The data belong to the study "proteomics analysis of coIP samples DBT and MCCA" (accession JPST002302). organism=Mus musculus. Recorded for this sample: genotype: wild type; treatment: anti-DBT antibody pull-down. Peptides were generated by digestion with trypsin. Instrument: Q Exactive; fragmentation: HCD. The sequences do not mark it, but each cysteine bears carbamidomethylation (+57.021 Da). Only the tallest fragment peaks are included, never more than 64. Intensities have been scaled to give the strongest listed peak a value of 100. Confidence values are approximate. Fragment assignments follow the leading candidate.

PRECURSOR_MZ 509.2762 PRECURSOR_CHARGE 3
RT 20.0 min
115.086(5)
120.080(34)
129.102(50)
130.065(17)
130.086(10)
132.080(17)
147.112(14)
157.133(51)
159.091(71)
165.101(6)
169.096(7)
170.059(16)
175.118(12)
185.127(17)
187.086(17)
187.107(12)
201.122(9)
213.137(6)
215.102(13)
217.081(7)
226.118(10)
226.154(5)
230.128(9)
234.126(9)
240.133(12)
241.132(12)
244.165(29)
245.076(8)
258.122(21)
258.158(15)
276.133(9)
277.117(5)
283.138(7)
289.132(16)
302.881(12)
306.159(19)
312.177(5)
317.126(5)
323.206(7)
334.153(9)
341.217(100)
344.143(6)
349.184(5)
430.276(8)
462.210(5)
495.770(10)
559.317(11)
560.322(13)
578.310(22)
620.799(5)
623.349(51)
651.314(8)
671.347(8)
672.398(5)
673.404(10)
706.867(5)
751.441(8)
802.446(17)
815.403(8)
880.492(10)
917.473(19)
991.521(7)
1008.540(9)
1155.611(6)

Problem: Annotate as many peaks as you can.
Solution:
y(1) +K: 147.112
y(2) +P: 244.165
y(3) +P: 341.217
y(6) +PGQ: 623.349
y(6)^2+: 312.177
y(7) +K: 751.441
y(8) +Q[Deamidated]: 880.492
y(9) +Q: 1008.540
y(10) +F: 1155.611
y(10)^2+: 578.310
y(11)^2+ +W: 671.347
y(12)^2+ +A: 706.867
b(2) +LA: 185.127
y(1)-18: 129.102
y(1)-17: 130.086
y(2)-18: 226.154
y(3)-18: 323.206
y(9)-17: 991.521
a(2): 157.133
internal-QP: 226.118
internal-AW-28: 230.128
internal-AW: 258.122
internal-FQ: 276.133
internal-PGQ: 283.138
internal-WF-28: 306.159
internal-WF: 334.153
internal-WFQ: 462.210
imm(F): 120.080
imm(W): 159.091

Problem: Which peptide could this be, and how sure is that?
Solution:
1) LAWFQQ[Deamidated]KPGQPPK	95%

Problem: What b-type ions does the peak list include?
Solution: b2.

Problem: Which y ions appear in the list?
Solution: y1, y2, y3, y6, y7, y8, y9, y10, y11 and y12.

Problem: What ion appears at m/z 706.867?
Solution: The peak at m/z 706.867 belongs to y(12)^2+, i.e. the last 12 residues (AWFQQKPGQPPK), charge 2+.

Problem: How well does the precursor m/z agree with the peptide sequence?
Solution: Against the calculated m/z of 509.2769, the error is -1.4 ppm.